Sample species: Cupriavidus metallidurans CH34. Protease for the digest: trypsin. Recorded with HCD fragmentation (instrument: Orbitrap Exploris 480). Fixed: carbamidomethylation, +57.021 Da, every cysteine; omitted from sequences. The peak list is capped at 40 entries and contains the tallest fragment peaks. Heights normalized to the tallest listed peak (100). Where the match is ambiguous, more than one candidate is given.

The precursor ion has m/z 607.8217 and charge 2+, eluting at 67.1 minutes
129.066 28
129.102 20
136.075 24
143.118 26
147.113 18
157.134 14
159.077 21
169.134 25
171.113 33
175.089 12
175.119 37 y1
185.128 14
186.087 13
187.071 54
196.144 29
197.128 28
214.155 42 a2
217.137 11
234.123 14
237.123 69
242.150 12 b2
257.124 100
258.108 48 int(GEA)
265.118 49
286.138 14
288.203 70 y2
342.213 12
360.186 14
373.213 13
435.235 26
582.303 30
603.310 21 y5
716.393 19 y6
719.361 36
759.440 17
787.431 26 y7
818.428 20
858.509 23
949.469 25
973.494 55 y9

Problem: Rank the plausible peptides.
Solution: QIGEALAEDIR
Probability correct: 0.99